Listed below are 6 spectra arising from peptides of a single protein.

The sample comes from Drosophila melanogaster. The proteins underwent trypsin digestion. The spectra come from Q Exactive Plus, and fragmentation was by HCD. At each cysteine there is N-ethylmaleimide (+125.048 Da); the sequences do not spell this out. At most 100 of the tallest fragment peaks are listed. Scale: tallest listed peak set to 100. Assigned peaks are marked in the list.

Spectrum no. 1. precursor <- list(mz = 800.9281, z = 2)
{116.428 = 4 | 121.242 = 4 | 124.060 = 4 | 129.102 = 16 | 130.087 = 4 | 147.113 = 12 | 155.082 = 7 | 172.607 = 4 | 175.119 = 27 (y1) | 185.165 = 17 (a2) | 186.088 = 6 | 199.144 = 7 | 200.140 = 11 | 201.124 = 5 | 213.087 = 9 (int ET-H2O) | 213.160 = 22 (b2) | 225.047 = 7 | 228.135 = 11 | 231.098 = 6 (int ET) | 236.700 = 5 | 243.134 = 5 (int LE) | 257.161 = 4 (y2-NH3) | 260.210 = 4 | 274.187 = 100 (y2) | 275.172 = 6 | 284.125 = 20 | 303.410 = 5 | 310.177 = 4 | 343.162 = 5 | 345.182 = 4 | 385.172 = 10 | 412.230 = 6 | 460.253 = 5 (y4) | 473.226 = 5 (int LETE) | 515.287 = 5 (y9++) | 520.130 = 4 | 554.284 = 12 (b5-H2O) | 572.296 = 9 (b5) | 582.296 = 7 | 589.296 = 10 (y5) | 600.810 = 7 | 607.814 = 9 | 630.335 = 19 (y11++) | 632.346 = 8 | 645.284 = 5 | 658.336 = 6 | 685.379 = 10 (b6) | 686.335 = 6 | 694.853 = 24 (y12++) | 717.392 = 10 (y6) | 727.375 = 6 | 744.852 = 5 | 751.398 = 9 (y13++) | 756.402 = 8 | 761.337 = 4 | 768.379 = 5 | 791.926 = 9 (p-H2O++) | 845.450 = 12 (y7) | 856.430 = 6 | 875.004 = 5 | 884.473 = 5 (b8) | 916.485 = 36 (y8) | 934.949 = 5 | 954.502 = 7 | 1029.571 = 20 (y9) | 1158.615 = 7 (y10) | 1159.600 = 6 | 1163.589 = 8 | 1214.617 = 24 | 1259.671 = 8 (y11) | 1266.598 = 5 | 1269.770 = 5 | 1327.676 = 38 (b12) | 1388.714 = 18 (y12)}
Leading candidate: VLETEIAQKEADVR
Match confidence: 99%
Close rivals: none in contention

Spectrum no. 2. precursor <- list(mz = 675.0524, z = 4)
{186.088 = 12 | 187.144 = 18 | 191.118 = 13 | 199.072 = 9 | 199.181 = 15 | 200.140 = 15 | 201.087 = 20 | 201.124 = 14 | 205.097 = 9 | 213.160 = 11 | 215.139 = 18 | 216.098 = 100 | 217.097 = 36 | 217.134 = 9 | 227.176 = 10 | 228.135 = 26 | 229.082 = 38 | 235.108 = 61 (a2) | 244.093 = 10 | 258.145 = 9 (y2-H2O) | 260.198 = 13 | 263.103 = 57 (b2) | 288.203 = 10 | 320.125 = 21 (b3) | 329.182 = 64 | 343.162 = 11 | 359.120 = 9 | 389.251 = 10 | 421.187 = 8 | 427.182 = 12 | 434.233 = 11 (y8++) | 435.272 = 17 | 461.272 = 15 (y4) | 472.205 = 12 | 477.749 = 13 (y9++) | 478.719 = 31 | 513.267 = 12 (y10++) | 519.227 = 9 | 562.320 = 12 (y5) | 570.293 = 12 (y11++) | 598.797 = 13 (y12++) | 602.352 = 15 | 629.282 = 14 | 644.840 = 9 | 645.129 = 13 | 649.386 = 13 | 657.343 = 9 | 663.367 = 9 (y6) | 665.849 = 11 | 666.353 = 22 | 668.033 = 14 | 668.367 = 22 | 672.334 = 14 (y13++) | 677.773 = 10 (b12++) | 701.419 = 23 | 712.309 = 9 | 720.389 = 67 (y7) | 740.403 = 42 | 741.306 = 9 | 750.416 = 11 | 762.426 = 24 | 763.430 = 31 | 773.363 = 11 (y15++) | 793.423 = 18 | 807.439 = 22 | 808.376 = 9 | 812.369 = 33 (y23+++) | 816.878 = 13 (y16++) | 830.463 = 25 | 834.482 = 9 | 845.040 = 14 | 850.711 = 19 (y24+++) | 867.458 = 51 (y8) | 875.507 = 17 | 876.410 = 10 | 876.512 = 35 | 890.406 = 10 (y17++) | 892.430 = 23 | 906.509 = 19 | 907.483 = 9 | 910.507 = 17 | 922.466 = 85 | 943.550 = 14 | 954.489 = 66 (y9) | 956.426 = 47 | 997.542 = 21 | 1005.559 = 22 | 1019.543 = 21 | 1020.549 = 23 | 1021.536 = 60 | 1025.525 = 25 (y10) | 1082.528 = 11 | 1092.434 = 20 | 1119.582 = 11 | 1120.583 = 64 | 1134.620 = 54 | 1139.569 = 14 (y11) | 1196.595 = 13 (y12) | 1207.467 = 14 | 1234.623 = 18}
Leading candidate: FDGFEAHNFSSDFGNASFGTTGKEK
Match confidence: 99%
Close rivals: none in contention

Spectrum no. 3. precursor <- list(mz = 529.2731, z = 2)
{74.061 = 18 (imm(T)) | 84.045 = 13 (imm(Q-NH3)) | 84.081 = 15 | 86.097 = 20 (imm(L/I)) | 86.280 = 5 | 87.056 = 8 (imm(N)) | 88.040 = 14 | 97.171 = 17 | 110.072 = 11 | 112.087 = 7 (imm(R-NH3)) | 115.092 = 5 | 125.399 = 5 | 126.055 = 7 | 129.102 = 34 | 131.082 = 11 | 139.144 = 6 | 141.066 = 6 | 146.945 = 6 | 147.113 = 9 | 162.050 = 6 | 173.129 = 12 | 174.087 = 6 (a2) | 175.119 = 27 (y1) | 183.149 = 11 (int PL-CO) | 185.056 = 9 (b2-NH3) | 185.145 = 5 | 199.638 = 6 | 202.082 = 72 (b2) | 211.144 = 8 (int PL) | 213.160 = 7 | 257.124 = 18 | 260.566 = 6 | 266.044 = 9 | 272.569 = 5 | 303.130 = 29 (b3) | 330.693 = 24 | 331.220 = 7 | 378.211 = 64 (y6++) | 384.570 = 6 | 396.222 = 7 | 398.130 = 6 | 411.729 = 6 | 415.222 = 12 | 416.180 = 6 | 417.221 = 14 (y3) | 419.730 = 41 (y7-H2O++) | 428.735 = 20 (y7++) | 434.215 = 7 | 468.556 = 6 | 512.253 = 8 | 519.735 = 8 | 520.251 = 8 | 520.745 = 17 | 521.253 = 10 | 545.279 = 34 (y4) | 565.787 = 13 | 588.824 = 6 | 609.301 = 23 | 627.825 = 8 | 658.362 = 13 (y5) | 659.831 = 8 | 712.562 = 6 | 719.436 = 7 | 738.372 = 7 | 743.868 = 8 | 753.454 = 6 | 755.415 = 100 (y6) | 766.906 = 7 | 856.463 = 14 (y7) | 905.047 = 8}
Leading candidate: SNTPLQNQR
Match confidence: 99%
Close rivals: none in contention

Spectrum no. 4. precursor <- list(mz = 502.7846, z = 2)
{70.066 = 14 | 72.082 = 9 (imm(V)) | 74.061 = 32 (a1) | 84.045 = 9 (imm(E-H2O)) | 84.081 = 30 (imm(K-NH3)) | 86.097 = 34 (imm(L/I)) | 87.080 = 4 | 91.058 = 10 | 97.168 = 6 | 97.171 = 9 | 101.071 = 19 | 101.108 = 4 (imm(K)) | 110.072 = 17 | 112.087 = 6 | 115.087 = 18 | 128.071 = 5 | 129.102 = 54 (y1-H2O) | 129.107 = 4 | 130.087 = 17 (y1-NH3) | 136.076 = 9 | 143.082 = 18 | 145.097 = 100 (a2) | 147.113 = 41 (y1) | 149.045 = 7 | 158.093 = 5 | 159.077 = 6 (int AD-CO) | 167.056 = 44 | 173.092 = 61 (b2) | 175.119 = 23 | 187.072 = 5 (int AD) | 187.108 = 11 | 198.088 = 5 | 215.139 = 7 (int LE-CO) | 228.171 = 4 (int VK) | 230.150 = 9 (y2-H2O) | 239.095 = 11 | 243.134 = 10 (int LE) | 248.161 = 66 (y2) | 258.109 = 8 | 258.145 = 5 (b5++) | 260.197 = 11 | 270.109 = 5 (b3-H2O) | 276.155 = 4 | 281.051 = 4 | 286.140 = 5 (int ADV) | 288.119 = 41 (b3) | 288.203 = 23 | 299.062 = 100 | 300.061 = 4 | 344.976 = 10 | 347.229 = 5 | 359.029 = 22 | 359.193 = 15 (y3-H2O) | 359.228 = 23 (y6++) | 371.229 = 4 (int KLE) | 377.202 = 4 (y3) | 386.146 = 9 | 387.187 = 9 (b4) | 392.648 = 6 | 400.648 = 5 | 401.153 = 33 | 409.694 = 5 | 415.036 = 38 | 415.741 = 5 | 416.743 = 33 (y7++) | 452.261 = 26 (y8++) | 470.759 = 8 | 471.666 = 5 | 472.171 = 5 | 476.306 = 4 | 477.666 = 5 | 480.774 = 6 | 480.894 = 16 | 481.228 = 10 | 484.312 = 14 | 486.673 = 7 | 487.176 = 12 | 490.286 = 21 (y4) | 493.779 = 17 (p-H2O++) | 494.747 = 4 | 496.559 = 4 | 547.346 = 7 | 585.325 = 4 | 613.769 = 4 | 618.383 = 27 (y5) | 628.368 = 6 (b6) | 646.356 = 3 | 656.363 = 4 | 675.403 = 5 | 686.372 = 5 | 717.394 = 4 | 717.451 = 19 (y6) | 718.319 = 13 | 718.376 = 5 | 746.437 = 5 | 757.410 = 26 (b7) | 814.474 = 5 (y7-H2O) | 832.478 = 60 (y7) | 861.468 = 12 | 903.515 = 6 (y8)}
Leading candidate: TADVKLETK
Match confidence: 99%
Close rivals: none in contention

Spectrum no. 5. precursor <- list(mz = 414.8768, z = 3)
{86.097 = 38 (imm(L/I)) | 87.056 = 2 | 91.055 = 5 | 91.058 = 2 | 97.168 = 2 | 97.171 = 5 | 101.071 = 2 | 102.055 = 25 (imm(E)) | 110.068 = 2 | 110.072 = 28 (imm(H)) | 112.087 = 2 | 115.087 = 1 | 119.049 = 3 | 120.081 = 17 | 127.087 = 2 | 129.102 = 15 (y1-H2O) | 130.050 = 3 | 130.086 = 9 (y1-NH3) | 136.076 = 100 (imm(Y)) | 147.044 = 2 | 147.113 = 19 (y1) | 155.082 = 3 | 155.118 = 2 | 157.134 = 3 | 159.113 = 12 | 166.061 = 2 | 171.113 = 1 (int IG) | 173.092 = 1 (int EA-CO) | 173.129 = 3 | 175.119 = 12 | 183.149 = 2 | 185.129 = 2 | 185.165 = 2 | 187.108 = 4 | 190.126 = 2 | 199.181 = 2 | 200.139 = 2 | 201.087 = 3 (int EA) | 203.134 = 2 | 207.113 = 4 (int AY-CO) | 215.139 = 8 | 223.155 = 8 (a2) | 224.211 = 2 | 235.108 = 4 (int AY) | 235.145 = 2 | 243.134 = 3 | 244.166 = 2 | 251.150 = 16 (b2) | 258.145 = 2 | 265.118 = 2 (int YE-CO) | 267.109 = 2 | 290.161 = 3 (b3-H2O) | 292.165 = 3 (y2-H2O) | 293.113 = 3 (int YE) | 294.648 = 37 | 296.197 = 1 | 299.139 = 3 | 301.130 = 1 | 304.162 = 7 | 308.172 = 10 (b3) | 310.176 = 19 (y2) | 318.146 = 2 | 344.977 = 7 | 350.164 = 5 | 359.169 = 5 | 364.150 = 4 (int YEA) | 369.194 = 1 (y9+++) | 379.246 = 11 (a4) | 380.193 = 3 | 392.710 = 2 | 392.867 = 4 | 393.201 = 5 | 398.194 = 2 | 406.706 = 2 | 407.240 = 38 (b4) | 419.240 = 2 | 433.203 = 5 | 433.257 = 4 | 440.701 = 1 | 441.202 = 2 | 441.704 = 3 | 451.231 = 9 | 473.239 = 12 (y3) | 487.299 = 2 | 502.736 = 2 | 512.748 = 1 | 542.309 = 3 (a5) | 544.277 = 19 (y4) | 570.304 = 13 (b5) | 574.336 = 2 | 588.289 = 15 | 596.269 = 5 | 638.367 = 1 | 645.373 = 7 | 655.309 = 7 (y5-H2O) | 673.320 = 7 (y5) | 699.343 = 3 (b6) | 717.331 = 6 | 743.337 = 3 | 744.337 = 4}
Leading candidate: HIGVYEAYYK
Match confidence: 99%
Close rivals: none in contention

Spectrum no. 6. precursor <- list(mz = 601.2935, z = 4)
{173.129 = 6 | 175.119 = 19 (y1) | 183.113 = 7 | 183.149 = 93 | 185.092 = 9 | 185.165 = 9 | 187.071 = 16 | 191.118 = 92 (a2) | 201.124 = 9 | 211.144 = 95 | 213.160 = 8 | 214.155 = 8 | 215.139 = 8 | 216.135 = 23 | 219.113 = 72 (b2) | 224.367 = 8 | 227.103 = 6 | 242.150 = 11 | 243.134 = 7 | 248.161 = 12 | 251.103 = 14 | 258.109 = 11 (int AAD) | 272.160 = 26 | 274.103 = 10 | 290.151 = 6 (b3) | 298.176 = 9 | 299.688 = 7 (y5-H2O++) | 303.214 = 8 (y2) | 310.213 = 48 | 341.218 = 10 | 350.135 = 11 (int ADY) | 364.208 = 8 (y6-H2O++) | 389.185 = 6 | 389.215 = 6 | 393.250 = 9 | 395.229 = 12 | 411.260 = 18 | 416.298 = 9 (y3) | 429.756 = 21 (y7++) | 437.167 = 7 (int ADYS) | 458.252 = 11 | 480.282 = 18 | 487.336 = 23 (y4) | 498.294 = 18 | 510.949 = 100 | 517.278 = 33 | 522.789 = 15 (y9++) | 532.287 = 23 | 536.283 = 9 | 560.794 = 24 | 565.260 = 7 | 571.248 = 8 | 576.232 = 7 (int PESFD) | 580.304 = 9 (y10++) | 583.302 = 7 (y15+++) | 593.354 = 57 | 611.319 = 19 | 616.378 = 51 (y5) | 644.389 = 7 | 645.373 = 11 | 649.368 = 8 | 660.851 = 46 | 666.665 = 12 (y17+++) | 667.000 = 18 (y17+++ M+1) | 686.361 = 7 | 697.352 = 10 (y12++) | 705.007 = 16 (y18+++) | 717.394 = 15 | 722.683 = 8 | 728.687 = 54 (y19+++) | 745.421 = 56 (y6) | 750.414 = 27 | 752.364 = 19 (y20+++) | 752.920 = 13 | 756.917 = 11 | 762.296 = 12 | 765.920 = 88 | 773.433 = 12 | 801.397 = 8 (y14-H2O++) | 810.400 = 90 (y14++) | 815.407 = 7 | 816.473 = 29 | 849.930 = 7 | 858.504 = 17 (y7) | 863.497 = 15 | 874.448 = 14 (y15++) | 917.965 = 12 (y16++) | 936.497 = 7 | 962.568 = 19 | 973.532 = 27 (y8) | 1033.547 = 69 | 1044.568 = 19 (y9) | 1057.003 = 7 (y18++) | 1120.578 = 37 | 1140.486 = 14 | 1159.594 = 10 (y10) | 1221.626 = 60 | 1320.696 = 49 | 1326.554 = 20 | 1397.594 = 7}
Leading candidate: FAADYSKPESFDADLEEALKR
Match confidence: 99%
Close rivals: none in contention

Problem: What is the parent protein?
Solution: Epidermal growth factor receptor pathway substrate clone 15, isoform A (Eps-15, Q9W111).

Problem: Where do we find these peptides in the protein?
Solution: HIGVYEAYYK (12-21), VLETEIAQKEADVR (440-453), SNTPLQNQR (934-942), TADVKLETK (943-951), FDGFEAHNFSSDFGNASFGTTGKEK (1185-1209), FAADYSKPESFDADLEEALKR (1228-1248).

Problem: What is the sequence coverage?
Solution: 88 of 1253 residues; coverage 7%.